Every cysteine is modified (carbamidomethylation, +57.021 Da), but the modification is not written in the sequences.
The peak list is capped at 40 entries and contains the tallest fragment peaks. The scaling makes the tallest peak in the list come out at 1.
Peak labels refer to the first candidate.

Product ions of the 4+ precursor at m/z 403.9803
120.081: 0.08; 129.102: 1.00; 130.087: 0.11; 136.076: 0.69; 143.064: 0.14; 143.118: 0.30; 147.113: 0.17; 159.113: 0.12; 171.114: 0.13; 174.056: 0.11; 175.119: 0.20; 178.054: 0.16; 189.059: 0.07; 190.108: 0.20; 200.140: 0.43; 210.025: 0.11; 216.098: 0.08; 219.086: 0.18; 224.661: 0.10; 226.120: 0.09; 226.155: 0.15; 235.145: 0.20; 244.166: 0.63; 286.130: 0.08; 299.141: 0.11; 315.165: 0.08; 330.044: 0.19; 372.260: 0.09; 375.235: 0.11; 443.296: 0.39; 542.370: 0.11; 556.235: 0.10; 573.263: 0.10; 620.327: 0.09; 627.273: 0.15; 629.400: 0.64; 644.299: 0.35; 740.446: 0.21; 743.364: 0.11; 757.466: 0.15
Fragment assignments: 147.11 (y_1) | 244.17 (y_2) | 372.26 (y_3) | 443.30 (y_4) | 542.37 (y_5) | 629.40 (y_6) | 757.47 (y_7) | 171.11 (b_2) | 315.17 (b_6 2+) | 743.36 (b_7) | 129.10 (y_1-H2O) | 130.09 (y_1-NH3) | 226.16 (y_2-H2O) | 143.12 (a_2)
Top candidate: VADKSQNIQSVAKPK
Probability: 99%
Intensity explained: 48%
Bonds covered: 10 of 14
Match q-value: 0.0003
Source protein: Pyruvate carboxylase 2 (PYC2, P32327)
Observed mass: 1611.892 Da
Stretches of unproven order: V1-A2, D3-Q6

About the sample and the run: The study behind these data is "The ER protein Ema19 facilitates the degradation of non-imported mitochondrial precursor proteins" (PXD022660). Species listed for the study: Chlamydomonas reinhardtii and Saccharomyces cerevisiae. The sample: material: cell lysate; medium: full medium with 2% glucose; extract: GFP-Trap co-immunoprecipitation, on-bead tryptic digest. Proteins were proteolysed with trypsin. Spectra from Q Exactive HF. Fragment peaks have been charge-reduced to 1+ wherever their charge could be determined.